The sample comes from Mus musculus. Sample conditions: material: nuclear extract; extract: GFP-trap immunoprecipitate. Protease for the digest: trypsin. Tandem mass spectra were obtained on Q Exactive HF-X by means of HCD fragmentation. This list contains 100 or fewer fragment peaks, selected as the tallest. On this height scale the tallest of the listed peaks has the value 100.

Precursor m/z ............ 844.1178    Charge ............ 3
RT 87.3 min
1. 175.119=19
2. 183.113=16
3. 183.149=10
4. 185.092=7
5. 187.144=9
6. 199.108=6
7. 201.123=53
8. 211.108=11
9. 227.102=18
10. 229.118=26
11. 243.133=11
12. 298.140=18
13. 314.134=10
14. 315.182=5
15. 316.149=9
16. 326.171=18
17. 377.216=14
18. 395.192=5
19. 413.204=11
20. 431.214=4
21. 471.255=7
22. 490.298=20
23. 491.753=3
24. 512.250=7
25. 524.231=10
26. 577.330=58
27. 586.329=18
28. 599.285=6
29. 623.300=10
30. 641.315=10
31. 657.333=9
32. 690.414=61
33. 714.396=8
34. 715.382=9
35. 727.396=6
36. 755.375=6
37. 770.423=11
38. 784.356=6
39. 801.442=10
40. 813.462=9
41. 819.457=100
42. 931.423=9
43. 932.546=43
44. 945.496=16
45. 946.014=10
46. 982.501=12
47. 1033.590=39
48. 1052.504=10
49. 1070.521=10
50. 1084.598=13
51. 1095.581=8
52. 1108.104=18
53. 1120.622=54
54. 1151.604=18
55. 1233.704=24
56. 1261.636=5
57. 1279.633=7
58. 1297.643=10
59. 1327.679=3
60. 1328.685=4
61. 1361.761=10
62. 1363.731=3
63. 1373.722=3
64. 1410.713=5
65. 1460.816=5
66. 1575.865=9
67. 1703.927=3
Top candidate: EVSPEVWKDVQLSTIELSITTR
Certainty: secure, 99%
Modified residues: none
Chemical formula: C112H184N28O38
Matched intensity: 77%
Bond coverage: 17 of 21
Taxon: Mus musculus
Peak identities: y7 at 819.46 | y6 at 690.41 | y5 at 577.33 | y10 at 1120.62 | a2 at 201.12 | y8 at 932.55 | y9 at 1033.59 | b2 at 229.12 | y11 at 1233.70 | y4 at 490.30 | y1 at 175.12 | int PE at 227.10 | b3-H2O at 298.14 | int PEV at 326.17 | y19++ at 1108.10 | y3 at 377.22 | b4 at 413.20 | b2-H2O at 211.11 | int IE at 243.13 | y7-H2O at 801.44 | int SPE at 314.13 | b9 at 1070.52 | b9-H2O at 1052.50 | b6-H2O at 623.30 | y12 at 1361.76 | b5-H2O at 524.23 | b11 at 1297.64 | b6 at 641.32 | b3 at 316.15 | y14 at 1575.87 | b11-H2O at 1279.63 | int SP at 185.09 | int PEVW at 512.25 | int KDVQ at 471.26 | int PEVWKD at 755.38 | int PE-CO at 199.11 | int WK at 315.18 | b4-H2O at 395.19 | int STIE at 431.21